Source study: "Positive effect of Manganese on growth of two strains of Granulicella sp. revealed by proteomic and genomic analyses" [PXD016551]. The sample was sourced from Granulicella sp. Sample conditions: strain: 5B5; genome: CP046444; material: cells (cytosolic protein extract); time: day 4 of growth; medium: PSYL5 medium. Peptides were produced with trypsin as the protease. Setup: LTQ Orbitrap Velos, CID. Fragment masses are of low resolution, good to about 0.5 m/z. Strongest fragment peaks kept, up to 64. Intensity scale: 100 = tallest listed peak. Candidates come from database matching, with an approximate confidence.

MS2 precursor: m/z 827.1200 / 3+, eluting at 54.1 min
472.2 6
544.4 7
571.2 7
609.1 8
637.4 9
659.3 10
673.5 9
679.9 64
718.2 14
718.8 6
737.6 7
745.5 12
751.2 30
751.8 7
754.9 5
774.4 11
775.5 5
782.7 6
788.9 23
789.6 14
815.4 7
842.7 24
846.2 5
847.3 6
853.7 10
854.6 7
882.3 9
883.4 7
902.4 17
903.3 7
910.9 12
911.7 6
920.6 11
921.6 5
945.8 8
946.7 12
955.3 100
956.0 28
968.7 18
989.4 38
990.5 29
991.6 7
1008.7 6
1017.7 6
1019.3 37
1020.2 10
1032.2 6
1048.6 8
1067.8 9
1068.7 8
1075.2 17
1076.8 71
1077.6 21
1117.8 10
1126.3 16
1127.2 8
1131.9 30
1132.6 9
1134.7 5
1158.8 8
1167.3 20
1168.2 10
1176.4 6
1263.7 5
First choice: DLVDGAPKPLKENISKDDAAALAK, probability 99%
Molecular formula: C108H183N29O37
Monoisotopic mass: 2478.3330 Da
Error: +2.1 ppm
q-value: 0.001
Order not shown by the fragments: D1-L2, G5-A6, P7-K8, P9-K11, N13-I14
Fragment annotation: y6 544.4, y7 659.3, y8 774.4, y9 902.4, y10 989.4, y12++ 609.1, y13++ 673.5, y16++ 842.7, y18++ 955.3, y20++ 1019.3, y20+++ 679.9, y21++ 1076.8, y21+++ 718.2, y22++ 1126.3, y22+++ 751.2, b6 571.2, b11 1134.7, b12 1263.7, b15++ 789.6, b16++ 853.7, b17++ 910.9, b18++ 968.7, b21++ 1075.2, b22++ 1131.9, b23++ 1167.3, a5 472.2, y8 isotope 775.5, y9 isotope 903.3